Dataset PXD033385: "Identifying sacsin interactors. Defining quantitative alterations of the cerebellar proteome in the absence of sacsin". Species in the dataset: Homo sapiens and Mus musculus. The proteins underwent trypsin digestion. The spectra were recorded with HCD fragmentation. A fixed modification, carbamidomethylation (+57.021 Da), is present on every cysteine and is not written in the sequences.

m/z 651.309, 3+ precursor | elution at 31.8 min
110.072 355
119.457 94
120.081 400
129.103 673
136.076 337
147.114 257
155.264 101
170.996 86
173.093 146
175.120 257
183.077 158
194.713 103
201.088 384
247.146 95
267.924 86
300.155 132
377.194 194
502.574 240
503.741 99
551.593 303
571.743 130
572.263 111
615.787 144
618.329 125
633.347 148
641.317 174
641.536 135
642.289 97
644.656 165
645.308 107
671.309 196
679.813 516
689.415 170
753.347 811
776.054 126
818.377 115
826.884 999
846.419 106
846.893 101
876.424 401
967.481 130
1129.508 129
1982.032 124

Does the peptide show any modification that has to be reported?
Modifications to report: none.

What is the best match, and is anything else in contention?
EAVFFQSHSARAEDAMR - 0.99

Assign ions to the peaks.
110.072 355 Imm-H
119.457 94 unassigned
120.081 400 Imm-F
129.103 673 unassigned
136.076 337 unassigned
147.114 257 unassigned
155.264 101 unassigned
170.996 86 unassigned
173.093 146 a2
175.120 257 y1
183.077 158 b2-H2O
194.713 103 unassigned
201.088 384 b2
247.146 95 internal VF
267.924 86 unassigned
300.155 132 b3
377.194 194 y3
502.574 240 unassigned
503.741 99 y9++
551.593 303 y14+++
571.743 130 unassigned
572.263 111 y10++
615.787 144 y11++
618.329 125 unassigned
633.347 148 unassigned
641.317 174 unassigned
641.536 135 unassigned
642.289 97 unassigned
644.656 165 unassigned
645.308 107 parent-H2O+++
671.309 196 y12-NH3++
679.813 516 y12++
689.415 170 unassigned
753.347 811 y13++
776.054 126 unassigned
818.377 115 y14-NH3++
826.884 999 y14++
846.419 106 unassigned
846.893 101 unassigned
876.424 401 y15++
967.481 130 unassigned
1129.508 129 unassigned
1982.032 124 unassigned